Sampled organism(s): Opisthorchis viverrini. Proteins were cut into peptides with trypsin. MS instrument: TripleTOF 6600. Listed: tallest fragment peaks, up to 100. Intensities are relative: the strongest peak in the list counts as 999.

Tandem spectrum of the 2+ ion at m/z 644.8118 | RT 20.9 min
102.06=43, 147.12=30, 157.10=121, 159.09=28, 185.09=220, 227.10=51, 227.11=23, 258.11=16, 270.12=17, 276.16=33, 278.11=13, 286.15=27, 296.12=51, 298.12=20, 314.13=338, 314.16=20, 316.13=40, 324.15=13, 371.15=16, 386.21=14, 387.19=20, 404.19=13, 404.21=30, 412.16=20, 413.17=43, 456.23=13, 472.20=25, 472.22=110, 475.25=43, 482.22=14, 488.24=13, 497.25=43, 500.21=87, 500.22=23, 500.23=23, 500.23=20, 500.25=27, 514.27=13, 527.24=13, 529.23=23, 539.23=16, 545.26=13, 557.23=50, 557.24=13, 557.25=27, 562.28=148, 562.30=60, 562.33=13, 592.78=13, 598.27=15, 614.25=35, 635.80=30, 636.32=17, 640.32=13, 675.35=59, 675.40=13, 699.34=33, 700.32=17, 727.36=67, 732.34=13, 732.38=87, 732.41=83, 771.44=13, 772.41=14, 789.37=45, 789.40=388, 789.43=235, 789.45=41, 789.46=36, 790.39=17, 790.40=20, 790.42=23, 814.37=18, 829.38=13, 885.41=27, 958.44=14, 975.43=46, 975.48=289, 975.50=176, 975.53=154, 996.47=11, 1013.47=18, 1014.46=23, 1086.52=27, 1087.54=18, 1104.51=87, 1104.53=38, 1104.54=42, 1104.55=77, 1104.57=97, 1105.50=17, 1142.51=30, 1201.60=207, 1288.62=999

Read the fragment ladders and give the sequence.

For precursor m/z 644.8118 and charge 2+: neutral mass 1287.609 Da.

Beginning at water plus a proton (19.018), read the y ions from the C-terminus:
y2 276.16: +257.14 = possibly E + K, or R + T
y3 404.21: +128.05 = Q
y4 475.25: +71.04 = A
y5 562.28: +87.03 = S
y6 675.35: +113.07 = L/I
y7 732.38: +57.03 = G
y8 789.40: +57.02 = G
y10 1104.53: +315.13 = possibly E + W
y11 1201.60: +97.07 = P
Subtract the last y ion from the whole peptide (MH+): 87.02 = S

b series (read from the N-terminus; start 1.007, a proton):
b2 185.09: +184.08 = possibly P + S
b3 314.13: +129.04 = E
b4 500.22: +186.09 = W
b5 557.24: +57.02 = G
b6 614.25: +57.01 = G
b8 814.37: +200.12 = possibly L/I + S, or T + V
b9 885.41: +71.04 = A
b10 1013.47: +128.06 = Q
b11 1142.51: +129.04 = E
Beyond the last b ion, up to the whole peptide (MH+, less water): 128.10 = K

SPEWGGISAQEK is the matched peptide, and its calculated mass is 1287.610 Da. Note that the steps do not separate L from I.

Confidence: 99%
Identified fragments:
immonium E	102.06
a(2)+	157.10
immonium W	159.09
b(2)+	185.09
y(2)+	276.16
b(3)-H2O+	296.12
b(3)+	314.13
y(3)-NH3+	387.19
y(3)+	404.21
a(4)+	472.22
y(4)+	475.25
b(4)+	500.22
b(5)-H2O+	539.23
y(5)-NH3+	545.26
b(5)+	557.24
y(5)+	562.28
y(11)-NH3++	592.78
b(6)+	614.25
prec-H2O++	635.80
y(6)+	675.35
y(7)+	732.38
y(8)+	789.40
b(8)+	814.37
b(9)+	885.41
y(9)-NH3+	958.44
y(9)+	975.50
b(10)+	1013.47
y(10)-H2O+	1086.52
y(10)+	1104.53
b(11)+	1142.51
y(11)+	1201.60
prec+	1288.62